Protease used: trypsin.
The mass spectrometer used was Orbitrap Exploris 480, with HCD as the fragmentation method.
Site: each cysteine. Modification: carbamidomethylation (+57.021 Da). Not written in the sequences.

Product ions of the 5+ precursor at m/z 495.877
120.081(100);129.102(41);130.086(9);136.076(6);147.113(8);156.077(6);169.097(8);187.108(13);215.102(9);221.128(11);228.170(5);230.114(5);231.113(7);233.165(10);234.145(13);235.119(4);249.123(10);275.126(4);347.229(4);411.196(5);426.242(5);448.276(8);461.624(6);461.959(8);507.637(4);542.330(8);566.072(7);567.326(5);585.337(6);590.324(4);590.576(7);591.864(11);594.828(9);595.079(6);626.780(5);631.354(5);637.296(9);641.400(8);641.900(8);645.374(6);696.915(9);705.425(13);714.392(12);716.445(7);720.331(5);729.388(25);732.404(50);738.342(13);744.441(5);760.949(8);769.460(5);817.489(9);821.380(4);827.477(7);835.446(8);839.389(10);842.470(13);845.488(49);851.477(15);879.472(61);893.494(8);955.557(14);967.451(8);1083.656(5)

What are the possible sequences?
VDTRYTTTQQVVKLIGSHTISK (0.99)

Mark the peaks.
129.10 [y1-H2O], 130.09 [y1-NH3], 136.08 [imm Y], 147.11 [y1], 187.11 [a2], 215.10 [b2], 234.15 [y2], 347.23 [y3], 448.28 [y4], 542.33 [y10²⁺], 567.33 [y5-H2O], 585.34 [y5], 591.86 [y11²⁺], 641.40 [y12²⁺], 641.90 [y12²⁺ 13C], 696.92 [y13-NH3²⁺], 705.43 [y13²⁺], 729.39 [y7], 760.95 [y14-NH3²⁺], 769.46 [y14²⁺], 842.47 [y8], 893.49 [b16-H2O²⁺], 955.56 [y9], 1083.66 [y10]

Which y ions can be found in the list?
y1, y2, y3, y4, y5, y7, y8, y9, y10, y11, y12, y13 and y14.